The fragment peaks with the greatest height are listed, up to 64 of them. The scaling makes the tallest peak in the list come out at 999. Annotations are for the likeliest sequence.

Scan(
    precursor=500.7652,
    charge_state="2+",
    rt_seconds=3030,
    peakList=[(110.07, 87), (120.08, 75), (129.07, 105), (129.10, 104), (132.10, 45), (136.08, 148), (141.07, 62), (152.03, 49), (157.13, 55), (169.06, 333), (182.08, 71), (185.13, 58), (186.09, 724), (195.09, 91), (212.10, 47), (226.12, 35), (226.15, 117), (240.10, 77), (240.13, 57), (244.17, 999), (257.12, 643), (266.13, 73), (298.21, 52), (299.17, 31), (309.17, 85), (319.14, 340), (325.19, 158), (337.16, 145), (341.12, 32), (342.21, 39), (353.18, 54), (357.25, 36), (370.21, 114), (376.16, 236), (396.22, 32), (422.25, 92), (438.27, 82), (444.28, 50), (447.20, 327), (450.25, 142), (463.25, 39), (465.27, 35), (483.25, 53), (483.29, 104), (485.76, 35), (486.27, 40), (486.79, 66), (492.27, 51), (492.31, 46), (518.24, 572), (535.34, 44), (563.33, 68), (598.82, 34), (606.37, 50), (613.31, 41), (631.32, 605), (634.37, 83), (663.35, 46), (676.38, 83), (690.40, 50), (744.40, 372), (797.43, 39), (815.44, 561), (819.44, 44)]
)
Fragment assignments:
182.08  y1
319.14  y2
376.16  y3
447.20  y4
518.24  y5
631.32  y6
744.40  y7
815.44  y8
186.09  b2
257.12  b3
370.21  b4
483.29  b5
819.44  b9
169.06  b2-NH3
240.10  b3-NH3
353.18  b4-NH3
342.21  a4
129.07  AG internal
157.13  AL-CO internal
185.13  AL internal
195.09  GH internal
266.13  AGH internal
298.21  ALL internal
337.16  AAGH internal
110.07  Imm-H
136.08  Imm-Y
What it could be:
  GQALLAAGHY (very high)
Modified residues: none; Chemical formula: C45H69N13O13; Theoretical neutral mass: 999.5138 Da; Error: +2.1 ppm; Explained intensity: 65%; Bonds covered: 8 of 9; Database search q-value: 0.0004; Species: Homo sapiens; Neutral mass: 999.516 Da; Stretches of unproven order: G1-Q2

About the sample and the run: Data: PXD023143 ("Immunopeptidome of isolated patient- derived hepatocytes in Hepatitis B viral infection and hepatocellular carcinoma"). Sample source (organism): Homo sapiens. Sample details: extract: HLA-I bound peptides (immunoprecipitation). These peptides were analyzed without prior protease digestion. Acquisition details: instrument Orbitrap Fusion Lumos, fragmentation HCD.